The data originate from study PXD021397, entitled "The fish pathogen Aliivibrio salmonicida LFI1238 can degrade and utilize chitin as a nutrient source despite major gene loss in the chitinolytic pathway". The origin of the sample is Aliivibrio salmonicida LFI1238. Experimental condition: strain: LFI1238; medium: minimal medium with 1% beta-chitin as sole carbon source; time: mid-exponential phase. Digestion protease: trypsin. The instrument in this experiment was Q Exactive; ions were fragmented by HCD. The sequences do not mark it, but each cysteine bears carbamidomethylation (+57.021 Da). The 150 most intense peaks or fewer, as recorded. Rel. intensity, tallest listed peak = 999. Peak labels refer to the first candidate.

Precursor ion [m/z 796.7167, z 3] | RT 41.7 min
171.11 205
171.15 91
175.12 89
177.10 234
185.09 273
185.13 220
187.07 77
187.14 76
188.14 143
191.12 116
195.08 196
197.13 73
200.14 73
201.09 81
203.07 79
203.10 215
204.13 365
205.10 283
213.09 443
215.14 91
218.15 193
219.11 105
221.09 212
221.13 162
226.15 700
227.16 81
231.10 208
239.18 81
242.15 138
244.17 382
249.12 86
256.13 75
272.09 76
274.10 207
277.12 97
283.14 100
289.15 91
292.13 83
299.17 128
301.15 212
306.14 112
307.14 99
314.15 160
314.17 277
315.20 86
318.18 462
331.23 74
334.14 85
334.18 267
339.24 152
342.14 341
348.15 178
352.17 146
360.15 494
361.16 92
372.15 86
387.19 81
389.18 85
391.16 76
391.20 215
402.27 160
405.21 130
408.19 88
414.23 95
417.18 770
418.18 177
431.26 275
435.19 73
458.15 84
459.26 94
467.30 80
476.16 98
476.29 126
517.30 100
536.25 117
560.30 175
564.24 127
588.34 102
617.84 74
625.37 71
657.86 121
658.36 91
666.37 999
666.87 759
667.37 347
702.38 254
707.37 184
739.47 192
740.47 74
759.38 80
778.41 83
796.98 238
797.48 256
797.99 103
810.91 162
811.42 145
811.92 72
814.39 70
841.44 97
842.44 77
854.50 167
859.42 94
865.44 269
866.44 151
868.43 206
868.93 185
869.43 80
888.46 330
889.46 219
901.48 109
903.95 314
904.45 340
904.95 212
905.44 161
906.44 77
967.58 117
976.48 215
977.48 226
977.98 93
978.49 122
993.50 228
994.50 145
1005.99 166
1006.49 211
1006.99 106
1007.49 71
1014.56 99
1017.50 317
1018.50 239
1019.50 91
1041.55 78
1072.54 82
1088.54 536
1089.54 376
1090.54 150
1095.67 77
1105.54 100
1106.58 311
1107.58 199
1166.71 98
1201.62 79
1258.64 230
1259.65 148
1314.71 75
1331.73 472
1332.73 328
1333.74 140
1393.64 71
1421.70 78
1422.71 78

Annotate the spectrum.
y2 +GK: 204.13
y3 +N: 318.18
y4 +L: 431.26
y5 +E: 560.30
y6 +F: 707.37
y7 +A: 778.41
y8 +S: 865.44
y9 +Q: 993.50
y10 +I: 1106.58
y11^2+ +K: 617.84
y12 +P: 1331.73
y12^2+: 666.37
y15^2+ +SSD: 810.91
y16^2+ +D: 868.43
y17^2+ +A: 903.95
y18^2+ +F: 977.48
y19^2+ +G: 1005.99
b2 +ET: 231.10
b4 +FG: 435.19
y3-17: 301.15
y4-17: 414.23
y9-17: 976.48
y12-17: 1314.71
y12-17^2+: 657.86
y16-18^2+: 859.42
b2-18: 213.09
b3-18: 360.15
b4-18: 417.18
b5-18: 564.24
a2: 203.10
int FG-28: 177.10
int AD: 187.07
int FA-28: 191.12
int DS: 203.07
int FG: 205.10
int FA: 219.11
int TF-28: 221.13
int PK: 226.15
int IQ: 242.15
int TF: 249.12
int ADS: 274.10
int FE: 277.12
int TFG: 306.14
int FAD: 334.14
int PKI: 339.24
int AFE: 348.15
int FGF: 352.17
int GFAD: 391.16
int PKIQ: 467.30
int PKIQSA: 625.37
int PK 13C: 227.16
b3-18 13C: 361.16
b4-18 13C: 418.18
y12-17^2+ 13C: 658.36
y12^2+ 13C: 666.87
y12^2+ 13C2: 667.37
y15^2+ 13C: 811.42
y15^2+ 13C2: 811.92
y8 13C: 866.44
y16^2+ 13C: 868.93
y16^2+ 13C2: 869.43
y17^2+ 13C: 904.45
y17^2+ 13C2: 904.95
y17^2+ 13C3: 905.44
y18^2+ 13C: 977.98
y18^2+ 13C2: 978.49
y9 13C: 994.50
y19^2+ 13C: 1006.49
y19^2+ 13C2: 1006.99
y19^2+ 13C3: 1007.49
y10 13C: 1107.58
y12 13C: 1332.73
y12 13C2: 1333.74

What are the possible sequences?
ETFGFADSSDPKIQSAFELNGK, near certain

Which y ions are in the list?
y2, y3, y4, y5, y6, y7, y8, y9, y10, y11, y12, y15, y16, y17, y18 and y19.

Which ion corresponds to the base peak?
The ion y12^2+ gives the peak at m/z 666.37; it corresponds to the last 12 residues (PKIQSAFELNGK), charge 2+.